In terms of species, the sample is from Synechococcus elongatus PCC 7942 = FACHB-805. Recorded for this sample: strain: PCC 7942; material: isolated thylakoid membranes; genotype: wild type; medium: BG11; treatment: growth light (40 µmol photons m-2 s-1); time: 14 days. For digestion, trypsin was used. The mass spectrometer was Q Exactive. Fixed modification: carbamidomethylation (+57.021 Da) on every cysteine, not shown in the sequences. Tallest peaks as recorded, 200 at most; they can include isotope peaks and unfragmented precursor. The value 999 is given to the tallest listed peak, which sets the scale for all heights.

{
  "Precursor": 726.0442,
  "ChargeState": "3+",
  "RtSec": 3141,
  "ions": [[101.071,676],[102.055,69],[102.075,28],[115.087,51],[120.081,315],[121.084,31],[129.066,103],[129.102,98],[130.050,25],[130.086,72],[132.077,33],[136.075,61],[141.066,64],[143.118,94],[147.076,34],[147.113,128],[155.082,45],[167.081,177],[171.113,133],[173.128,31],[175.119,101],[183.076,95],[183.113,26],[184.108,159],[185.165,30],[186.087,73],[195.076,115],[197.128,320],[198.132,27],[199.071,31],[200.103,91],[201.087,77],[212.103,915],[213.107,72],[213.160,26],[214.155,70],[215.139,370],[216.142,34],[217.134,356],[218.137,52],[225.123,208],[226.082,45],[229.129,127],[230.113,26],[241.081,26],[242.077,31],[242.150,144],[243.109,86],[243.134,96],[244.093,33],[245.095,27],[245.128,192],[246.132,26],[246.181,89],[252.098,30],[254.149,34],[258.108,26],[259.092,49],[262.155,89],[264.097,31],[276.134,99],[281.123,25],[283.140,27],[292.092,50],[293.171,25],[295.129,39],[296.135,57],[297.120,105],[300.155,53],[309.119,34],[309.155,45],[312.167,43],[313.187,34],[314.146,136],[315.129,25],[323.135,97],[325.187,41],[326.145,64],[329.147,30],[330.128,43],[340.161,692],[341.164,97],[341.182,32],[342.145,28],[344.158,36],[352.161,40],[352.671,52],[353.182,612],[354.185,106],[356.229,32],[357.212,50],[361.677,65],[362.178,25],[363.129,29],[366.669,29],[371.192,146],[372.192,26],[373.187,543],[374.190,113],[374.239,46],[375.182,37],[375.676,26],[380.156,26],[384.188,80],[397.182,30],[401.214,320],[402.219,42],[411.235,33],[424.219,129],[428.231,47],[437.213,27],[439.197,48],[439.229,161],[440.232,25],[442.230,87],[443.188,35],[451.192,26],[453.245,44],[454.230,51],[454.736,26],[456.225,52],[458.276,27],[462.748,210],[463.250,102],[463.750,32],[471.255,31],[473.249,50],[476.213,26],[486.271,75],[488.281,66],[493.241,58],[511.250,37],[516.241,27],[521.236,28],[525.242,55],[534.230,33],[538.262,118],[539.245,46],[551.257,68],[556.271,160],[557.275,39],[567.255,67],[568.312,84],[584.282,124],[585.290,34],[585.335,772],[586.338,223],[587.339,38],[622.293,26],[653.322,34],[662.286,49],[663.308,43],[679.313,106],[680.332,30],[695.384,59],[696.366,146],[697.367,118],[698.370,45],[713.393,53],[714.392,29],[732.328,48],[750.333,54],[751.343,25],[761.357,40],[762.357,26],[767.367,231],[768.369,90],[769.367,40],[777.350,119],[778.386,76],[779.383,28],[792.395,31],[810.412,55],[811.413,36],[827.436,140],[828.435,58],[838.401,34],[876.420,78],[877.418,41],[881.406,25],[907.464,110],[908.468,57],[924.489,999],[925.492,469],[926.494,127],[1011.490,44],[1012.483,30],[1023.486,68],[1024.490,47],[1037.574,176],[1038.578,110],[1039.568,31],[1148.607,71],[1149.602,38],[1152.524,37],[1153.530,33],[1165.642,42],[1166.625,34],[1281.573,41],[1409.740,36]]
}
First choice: ELQANPNPFQLPNQPNQVK
Assignment confidence: very strong
Modified residues: none
Chemical formula: C96H150N28O30
Monoisotopic mass: 2175.1073 Da
Intensity explained: 71%
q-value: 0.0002
Measured neutral mass: 2175.111 Da
Stretches of unproven order: E1-L2, P8-F9
Ion assignments:
- 147.113: y1+
- 246.181: y2+
- 374.239: y3+
- 488.281: y4+
- 585.335: y5+
- 293.171: y5++
- 713.393: y6+
- 827.436: y7+
- 924.489: y8+
- 462.748: y8++
- 1037.574: y9+
- 1409.740: y12+
- 243.134: b2+
- 371.192: b3+
- 442.230: b4+
- 556.271: b5+
- 653.322: b6+
- 767.367: b7+
- 1011.490: b9+
- 129.102: y1-H2O+
- 130.086: y1-NH3+
- 356.229: y3-H2O+
- 357.212: y3-NH3+
- 471.255: y4-NH3+
- 568.312: y5-NH3+
- 696.366: y6-NH3+
- 810.412: y7-NH3+
- 907.464: y8-NH3+
- 454.230: y8-NH3++
- 1148.607: y10-NH3+
- 225.123: b2-H2O+
- 353.182: b3-H2O+
- 424.219: b4-H2O+
- 538.262: b5-H2O+
- 539.245: b5-NH3+
- 102.055: a1+
- 215.139: a2+
- 184.108: internal-NP-CO
- 186.087: internal-AN
- 200.103: internal-QA
- 212.103: internal-NP
- 214.155: internal-LQ-CO
- 217.134: internal-PF-CO
- 242.150: internal-LQ
- 243.109: internal-NQ
- 245.128: internal-PF
- 276.134: internal-FQ
- 283.140: internal-ANP
- 309.155: internal-PNP
- 313.187: internal-LQA
- 314.146: internal-QAN
- 325.187: internal-LPN
- 326.145: internal-NPN
- 340.161: internal-PNQ
- 373.187: internal-PFQ
- 397.182: internal-ANPN
- 437.213: internal-PNQP
- 439.229: internal-PNQV
- 453.245: internal-QLPN
- 456.225: internal-PNPF
- 486.271: internal-PFQL
- 551.257: internal-PNQPN
- 584.282: internal-PNPFQ
- 679.313: internal-PNQPNQ
- 697.367: internal-PNPFQL
- 101.071: imm(Q)
- 120.081: imm(F)
- 102.075: imm(Q) 13C
- 121.084: imm(F) 13C
- 213.107: internal-NP 13C
- 216.142: a2+ 13C
- 218.137: internal-PF-CO 13C
- 246.132: internal-PF 13C
- 341.164: internal-PNQ 13C
- 354.185: b3-H2O+ 13C
- 372.192: b3+ 13C
- 374.190: internal-PFQ 13C
- 440.232: internal-PNQV 13C
- 454.736: y8-NH3++ 13C
- 463.250: y8++ 13C
- 463.750: y8++ 13C2
- 557.275: b5+ 13C
- 585.290: internal-PNPFQ 13C
- 586.338: y5+ 13C
- 587.339: y5+ 13C2
- 698.370: internal-PNPFQL 13C
- 714.392: y6+ 13C
- 768.369: b7+ 13C
- 769.367: b7+ 13C2
- 811.413: y7-NH3+ 13C
- 828.435: y7+ 13C
- 908.468: y8-NH3+ 13C
- 925.492: y8+ 13C
- 926.494: y8+ 13C2
- 1038.578: y9+ 13C
- 1149.602: y10-NH3+ 13C